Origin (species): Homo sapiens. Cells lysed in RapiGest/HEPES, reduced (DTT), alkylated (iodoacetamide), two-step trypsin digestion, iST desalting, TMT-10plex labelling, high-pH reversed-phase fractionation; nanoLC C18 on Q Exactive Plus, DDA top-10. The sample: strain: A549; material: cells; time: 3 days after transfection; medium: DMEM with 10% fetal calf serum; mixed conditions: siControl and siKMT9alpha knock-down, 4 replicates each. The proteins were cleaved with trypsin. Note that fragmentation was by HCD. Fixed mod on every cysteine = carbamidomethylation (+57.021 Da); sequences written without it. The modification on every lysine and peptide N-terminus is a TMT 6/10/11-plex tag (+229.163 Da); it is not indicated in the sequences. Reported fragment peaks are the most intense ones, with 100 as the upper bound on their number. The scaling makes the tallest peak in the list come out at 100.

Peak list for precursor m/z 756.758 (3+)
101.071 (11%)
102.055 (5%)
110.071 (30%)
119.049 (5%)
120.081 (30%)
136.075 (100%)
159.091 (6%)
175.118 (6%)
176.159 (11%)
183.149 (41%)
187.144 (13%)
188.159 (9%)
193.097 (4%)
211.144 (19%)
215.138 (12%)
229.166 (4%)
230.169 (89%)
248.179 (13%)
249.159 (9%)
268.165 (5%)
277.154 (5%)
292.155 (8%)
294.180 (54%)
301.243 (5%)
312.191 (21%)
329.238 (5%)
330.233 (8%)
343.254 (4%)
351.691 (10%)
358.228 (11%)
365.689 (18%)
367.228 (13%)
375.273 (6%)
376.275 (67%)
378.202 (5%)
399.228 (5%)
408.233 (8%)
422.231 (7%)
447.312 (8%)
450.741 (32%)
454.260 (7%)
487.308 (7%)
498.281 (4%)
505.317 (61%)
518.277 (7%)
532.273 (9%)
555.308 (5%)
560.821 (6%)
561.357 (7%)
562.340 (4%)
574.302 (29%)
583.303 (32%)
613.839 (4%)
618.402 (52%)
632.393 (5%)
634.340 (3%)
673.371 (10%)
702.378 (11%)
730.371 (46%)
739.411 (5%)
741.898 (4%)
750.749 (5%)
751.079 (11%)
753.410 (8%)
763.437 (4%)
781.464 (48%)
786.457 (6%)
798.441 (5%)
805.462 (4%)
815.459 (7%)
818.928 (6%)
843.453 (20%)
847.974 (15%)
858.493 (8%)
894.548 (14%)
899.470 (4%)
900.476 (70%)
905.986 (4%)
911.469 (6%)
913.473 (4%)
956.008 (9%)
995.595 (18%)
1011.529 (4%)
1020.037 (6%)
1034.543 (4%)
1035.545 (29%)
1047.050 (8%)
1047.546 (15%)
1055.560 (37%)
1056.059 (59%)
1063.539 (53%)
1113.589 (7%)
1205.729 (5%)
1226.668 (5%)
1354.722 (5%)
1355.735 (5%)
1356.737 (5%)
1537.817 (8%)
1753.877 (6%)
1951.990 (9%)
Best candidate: HSQ(+0.98)FIGYPITLYLEK, probability 0.70 or HSQ(+0.98)FLGYPITLYLEK, probability 0.30
The I/L forms fit the peaks equally well.
Measured neutral mass: 2267.252 Da
Fragment assignments (top candidate): 102.055 = immonium E, 110.071 = immonium H, 120.081 = immonium F, 136.075 = immonium Y, 183.149 = int(PI-CO), 187.144 = int(IT-CO), 211.144 = int(PI), 215.138 = int(IT), 230.169 = intact tag, 249.159 = int(LY-CO), 277.154 = int(LY), 292.155 = b3(2+), 294.180 = int(PIT-H2O), 312.191 = int(PIT), 365.689 = b4(2+), 367.228 = b1, 376.275 = y1, 378.202 = int(TLY), 422.231 = b5(2+), 450.741 = b6(2+), 454.260 = b2, 487.308 = y2-H2O, 505.317 = y2, 532.273 = b7(2+), 555.308 = a3, 583.303 = b3, 618.402 = y3, 702.378 = a4, 730.371 = b4, 750.749 = parent-H2O(3+), 751.079 = parent-NH3(3+), 781.464 = y4, 815.459 = a5, 843.453 = b5, 894.548 = y5, 900.476 = b6, 995.595 = y6, 1035.545 = a7, 1063.539 = b7, 1205.729 = y8